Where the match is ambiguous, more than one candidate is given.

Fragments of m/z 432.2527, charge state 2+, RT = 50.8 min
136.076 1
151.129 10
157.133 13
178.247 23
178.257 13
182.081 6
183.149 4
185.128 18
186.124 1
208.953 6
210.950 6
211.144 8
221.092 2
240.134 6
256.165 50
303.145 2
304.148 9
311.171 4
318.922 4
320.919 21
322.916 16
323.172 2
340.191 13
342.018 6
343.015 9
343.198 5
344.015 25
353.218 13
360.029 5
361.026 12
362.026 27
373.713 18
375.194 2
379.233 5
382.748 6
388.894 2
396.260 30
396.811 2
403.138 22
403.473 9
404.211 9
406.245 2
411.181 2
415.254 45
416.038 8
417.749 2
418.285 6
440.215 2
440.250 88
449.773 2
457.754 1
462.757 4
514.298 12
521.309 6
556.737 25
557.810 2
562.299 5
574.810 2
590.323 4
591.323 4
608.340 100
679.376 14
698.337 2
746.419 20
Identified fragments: y3 = 343.198; y4 = 440.250; y6 = 608.340; y7 = 679.376; b2 = 185.128; b3 = 256.165; b4 = 353.218; b6 = 521.309; b8 = 746.419; b5-H2O = 406.245; a2 = 157.133; int APA = 240.134; int PPQ = 323.172
Ranked matches:
1. ALAPAPPQV (prob. 99%)
Chemical formula: C40H66N10O11 | Monoisotopic mass: 862.4913 Da | Mass error: -0.5 ppm | Intensity explained: 42% | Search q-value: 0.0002 | From protein: Transcription factor p65 (RELA, Q04206) | Order not fixed by the main ion series: A1-L2, P7-Q8

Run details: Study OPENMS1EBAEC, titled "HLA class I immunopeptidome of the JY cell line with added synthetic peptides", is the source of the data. The sample analysed here came from Homo sapiens. The sample: strain: JY cell line. Prep note: protease digestion skipped. The technique used to fragment the peptides was CID.